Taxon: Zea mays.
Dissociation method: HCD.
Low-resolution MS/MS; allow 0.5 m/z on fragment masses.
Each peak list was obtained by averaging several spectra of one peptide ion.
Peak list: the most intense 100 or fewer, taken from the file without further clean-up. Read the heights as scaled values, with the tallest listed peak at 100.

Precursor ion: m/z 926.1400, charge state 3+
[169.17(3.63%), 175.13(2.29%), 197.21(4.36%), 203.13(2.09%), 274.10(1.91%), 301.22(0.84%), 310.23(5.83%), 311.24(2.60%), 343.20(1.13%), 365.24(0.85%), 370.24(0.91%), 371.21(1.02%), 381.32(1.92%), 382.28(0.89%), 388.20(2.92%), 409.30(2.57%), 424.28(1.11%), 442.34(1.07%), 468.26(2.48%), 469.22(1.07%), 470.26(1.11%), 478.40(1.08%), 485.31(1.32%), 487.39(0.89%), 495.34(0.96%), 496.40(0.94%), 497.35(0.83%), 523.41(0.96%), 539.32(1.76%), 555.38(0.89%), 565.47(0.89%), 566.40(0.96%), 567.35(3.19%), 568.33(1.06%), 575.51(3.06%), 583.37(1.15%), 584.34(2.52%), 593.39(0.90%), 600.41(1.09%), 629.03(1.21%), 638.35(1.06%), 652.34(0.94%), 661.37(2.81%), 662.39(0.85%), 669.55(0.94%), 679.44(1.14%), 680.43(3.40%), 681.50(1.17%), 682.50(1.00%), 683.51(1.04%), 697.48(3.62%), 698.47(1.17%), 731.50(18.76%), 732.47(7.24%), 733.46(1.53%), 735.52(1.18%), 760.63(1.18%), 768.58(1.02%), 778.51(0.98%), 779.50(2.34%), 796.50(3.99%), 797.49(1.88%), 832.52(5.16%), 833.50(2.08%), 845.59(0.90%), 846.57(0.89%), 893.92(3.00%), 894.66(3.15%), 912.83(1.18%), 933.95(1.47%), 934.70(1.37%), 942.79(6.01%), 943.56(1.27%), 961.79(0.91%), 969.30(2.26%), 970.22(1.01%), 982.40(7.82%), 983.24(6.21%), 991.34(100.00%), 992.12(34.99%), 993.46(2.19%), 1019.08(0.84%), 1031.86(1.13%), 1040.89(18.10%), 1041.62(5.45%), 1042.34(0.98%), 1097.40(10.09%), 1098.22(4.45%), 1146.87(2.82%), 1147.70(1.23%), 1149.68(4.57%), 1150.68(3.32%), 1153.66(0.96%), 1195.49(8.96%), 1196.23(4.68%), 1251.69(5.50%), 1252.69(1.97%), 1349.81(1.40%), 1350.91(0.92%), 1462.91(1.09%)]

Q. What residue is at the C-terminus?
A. R (arginine).

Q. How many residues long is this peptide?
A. It has 26 residues.

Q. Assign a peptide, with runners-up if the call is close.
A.
#1 SDANPVLVPPPGIGPTDFRDPTTAWR | 0.99

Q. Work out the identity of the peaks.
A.
m/z 991.34: y(18)^2+
m/z 731.50: y(6)
m/z 1040.89: y(19)^2+
m/z 1097.40: y(20)^2+
m/z 1195.49: y(22)^2+
m/z 732.47: y(6) isotope
m/z 942.79: y(17)^2+
m/z 1149.68: y(9)
m/z 796.50: b(8)
m/z 697.48: b(7)
m/z 680.43: b(7)-NH3
m/z 1150.68: y(9) isotope
m/z 567.35: b(6)-NH3
m/z 575.51: y(9)^2+
m/z 893.92: y(16)^2+
m/z 388.20: b(4)
m/z 1146.87: y(21)^2+
m/z 661.37: y(18)^3+
m/z 584.34: b(6)
m/z 468.26: b(5)-NH3
m/z 779.50: b(8)-NH3
m/z 203.13: b(2)
m/z 797.49: b(8) isotope
m/z 681.50: b(7)-NH3 isotope
m/z 698.47: b(7) isotope
m/z 469.22: b(5)-NH3 isotope
m/z 568.33: b(6)-NH3 isotope